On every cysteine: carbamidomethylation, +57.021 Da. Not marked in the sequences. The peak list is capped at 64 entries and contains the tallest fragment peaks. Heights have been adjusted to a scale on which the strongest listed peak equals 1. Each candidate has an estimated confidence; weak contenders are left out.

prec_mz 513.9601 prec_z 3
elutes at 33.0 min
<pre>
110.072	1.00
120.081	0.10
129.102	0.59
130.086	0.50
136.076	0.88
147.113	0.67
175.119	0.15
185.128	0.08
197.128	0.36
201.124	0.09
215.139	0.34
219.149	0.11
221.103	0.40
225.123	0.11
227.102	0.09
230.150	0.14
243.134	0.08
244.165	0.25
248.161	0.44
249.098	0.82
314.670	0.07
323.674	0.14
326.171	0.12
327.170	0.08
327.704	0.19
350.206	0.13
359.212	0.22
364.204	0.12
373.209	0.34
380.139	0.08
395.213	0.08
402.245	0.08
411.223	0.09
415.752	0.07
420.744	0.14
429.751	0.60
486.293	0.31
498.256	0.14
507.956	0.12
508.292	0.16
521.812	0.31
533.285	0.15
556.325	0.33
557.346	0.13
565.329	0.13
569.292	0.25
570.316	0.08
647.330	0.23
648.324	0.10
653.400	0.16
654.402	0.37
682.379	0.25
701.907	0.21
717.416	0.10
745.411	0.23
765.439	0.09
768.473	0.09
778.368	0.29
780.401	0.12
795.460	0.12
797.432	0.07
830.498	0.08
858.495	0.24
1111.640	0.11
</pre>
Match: HTRPGPVIIASYTK (99%)
Elemental formula: C70H114N20O19
Calculated mass: 1538.8569 Da
Mass error: +1.0 ppm
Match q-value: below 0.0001
Source protein: Peptidase, M16 (Pitrilysin) family (MXAN_0792, Q1DE68)
Species: Myxococcus xanthus
Neutral mass: 1538.858 Da
Residues the ladder does not order: T2-R3, P4-P6
Peak labels:
<pre>
110.072	1.00 imm(H)
120.081	0.10 n/a
129.102	0.59 y1-H2O
130.086	0.50 y1-NH3
136.076	0.88 imm(Y)
147.113	0.67 y1
175.119	0.15 n/a
185.128	0.08 internal-IA
197.128	0.36 internal-PV
201.124	0.09 n/a
215.139	0.34 n/a
219.149	0.11 n/a
221.103	0.40 b2-H2O
225.123	0.11 n/a
227.102	0.09 n/a
230.150	0.14 y2-H2O
243.134	0.08 n/a
244.165	0.25 n/a
248.161	0.44 y2
249.098	0.82 n/a
314.670	0.07 b6-H2O²⁺
323.674	0.14 b6²⁺
326.171	0.12 n/a
327.170	0.08 n/a
327.704	0.19 n/a
350.206	0.13 n/a
359.212	0.22 n/a
364.204	0.12 b7-H2O²⁺
373.209	0.34 b7²⁺
380.139	0.08 n/a
395.213	0.08 b3
402.245	0.08 n/a
411.223	0.09 y3
415.752	0.07 n/a
420.744	0.14 b8-H2O²⁺
429.751	0.60 b8²⁺
486.293	0.31 b9²⁺
498.256	0.14 y4
507.956	0.12 p-H2O³⁺
508.292	0.16 p-H2O³⁺ iso1
521.812	0.31 b10²⁺
533.285	0.15 n/a
556.325	0.33 b11-H2O²⁺
557.346	0.13 n/a
565.329	0.13 b11²⁺
569.292	0.25 y5
570.316	0.08 n/a
647.330	0.23 n/a
648.324	0.10 n/a
653.400	0.16 n/a
654.402	0.37 n/a
682.379	0.25 y6
701.907	0.21 y13²⁺
717.416	0.10 a7
745.411	0.23 b7
765.439	0.09 n/a
768.473	0.09 n/a
778.368	0.29 n/a
780.401	0.12 n/a
795.460	0.12 y7
797.432	0.07 n/a
830.498	0.08 a8
858.495	0.24 b8
1111.640	0.11 b11-H2O
</pre>

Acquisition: The sample was prepared from Myxococcus xanthus DK 1622. Conditions of this sample: strain: DK1622 derivative. Digestion protease: trypsin. Analysis was carried out on Q Exactive.